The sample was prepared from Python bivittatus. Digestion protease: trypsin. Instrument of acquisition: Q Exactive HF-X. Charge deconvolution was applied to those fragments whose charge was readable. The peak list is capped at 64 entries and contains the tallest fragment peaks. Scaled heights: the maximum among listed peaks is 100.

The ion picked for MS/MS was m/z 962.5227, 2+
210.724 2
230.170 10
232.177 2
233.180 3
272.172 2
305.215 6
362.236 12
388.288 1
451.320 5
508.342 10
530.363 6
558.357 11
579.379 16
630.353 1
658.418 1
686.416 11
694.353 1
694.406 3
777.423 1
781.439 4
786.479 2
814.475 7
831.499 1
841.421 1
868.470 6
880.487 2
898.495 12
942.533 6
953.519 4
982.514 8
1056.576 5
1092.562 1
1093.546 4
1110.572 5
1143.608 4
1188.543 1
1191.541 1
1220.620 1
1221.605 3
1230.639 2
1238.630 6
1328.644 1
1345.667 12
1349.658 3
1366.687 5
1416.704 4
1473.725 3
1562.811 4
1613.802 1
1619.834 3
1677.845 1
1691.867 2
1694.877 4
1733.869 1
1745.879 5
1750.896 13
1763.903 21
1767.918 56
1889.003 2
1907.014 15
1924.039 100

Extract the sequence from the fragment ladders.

Precursor: m/z 962.5227; charge: 2+; neutral mass: 1923.031 Da.

y ions, from the C-terminus, starting at water plus a proton (19.018):
y1 451.320: +432.302 = K(+304.21)
y2 508.342: +57.022 = G
y3 579.379: +71.037 = A
y4 694.406: +115.027 = D
y5 781.439: +87.033 = S
y6 868.470: +87.031 = S
y7 982.514: +114.044 = N
y8 1110.572: +128.058 = Q
y9 1238.630: +128.058 = Q
y10 1366.687: +128.057 = Q
y12 1562.811: +196.124 = possibly P + V
MH+ exceeds the last y ion by 361.23, corresponding to G with the terminal +304.21

b ions: N-terminus first, starting mass one proton (1.007):
b1 362.236: +361.229 = G with the terminal +304.21
b3 558.357: +196.121 = possibly P + V
b4 686.416: +128.059 = Q
b5 814.475: +128.059 = Q
b6 942.533: +128.058 = Q
b7 1056.576: +114.043 = N
b8 1143.608: +87.032 = S
b9 1230.639: +87.031 = S
b10 1345.667: +115.028 = D
b11 1416.704: +71.037 = A
b12 1473.725: +57.021 = G
From the final b ion to the full peptide (MH+, water subtracted): 432.30 = K(+304.21)

Together the steps give [TMTpro]-G<196.121>QQQNSSDAGK[TMTpro], with each open stretch written as its mass.

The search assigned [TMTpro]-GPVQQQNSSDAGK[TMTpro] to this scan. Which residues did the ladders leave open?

- PV: calculated 196.121, observed 196.121
Whole peptide: calculated 1923.031 Da, measured 1923.031.

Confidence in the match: 0.99
What each peak is: y1 = 451.320; y2 = 508.342; y3 = 579.379; y4 = 694.406; y5 = 781.439; y6 = 868.470; y7 = 982.514; y8 = 1110.572; y9 = 1238.630; y10 = 1366.687; y12 = 1562.811; b1 = 362.236; b3 = 558.357; b4 = 686.416; b5 = 814.475; b6 = 942.533; b7 = 1056.576; b8 = 1143.608; b9 = 1230.639; b10 = 1345.667; b11 = 1416.704; b12 = 1473.725; y8-H2O = 1092.562; y8-NH3 = 1093.546; y9-H2O = 1220.620; y9-NH3 = 1221.605; y10-NH3 = 1349.658; b10-NH3 = 1328.644; a3 = 530.363; a4 = 658.418; a5 = 786.479; prec-H2O^2+ = 953.519; prec = 1924.039; cleaved tag = 305.215